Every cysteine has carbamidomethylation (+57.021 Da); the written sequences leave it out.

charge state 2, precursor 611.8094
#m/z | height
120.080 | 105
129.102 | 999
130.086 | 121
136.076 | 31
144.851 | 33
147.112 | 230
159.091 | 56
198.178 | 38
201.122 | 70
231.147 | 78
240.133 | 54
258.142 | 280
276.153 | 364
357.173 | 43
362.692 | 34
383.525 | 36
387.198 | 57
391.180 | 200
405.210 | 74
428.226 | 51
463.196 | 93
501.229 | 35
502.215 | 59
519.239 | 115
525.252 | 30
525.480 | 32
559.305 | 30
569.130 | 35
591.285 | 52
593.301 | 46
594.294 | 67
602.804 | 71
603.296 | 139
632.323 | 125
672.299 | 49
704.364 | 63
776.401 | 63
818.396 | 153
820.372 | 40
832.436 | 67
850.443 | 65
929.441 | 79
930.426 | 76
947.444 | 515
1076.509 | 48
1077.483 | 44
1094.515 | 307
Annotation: 120.08 is imm F, 129.10 is y1-H2O, 130.09 is y1-NH3, 147.11 is y1, 159.09 is imm W, 258.14 is y2-H2O, 276.15 is y2, 357.17 is int. LQN[+0.9840], 387.20 is b3-H2O, 391.18 is y3, 405.21 is b3, 428.23 is int. WLQ, 463.20 is int. FEW, 501.23 is y4-H2O, 502.22 is y4-NH3, 519.24 is y4, 591.29 is b4, 602.80 is prec-H2O^2, 603.30 is prec-NH3^2, 632.32 is y5, 704.36 is b5, 818.40 is y6, 832.44 is b6, 929.44 is b7-H2O, 930.43 is b7-NH3, 947.44 is b7, 1076.51 is b8, 1077.48 is y8-NH3, 1094.52 is y8
Best hit: KFEWLQN[+0.9840]EK
Confidence: near certain, 99%
Modified residues: deamidation on N7 | Theoretical neutral mass: 1221.6030 Da | Mass error: +1.0 ppm | Share of listed intensity explained: 85% | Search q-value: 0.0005 | Organism: Caenorhabditis elegans | Precursor neutral mass: 1221.604 Da

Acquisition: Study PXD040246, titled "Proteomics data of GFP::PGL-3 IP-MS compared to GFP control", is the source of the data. Source species: Caenorhabditis elegans. Experimental condition: material: embryos; treatment: heat stress (26 °C); extract: GFP-Trap immunoprecipitation. Protease used: trypsin. Setup: Orbitrap Exploris 480, HCD.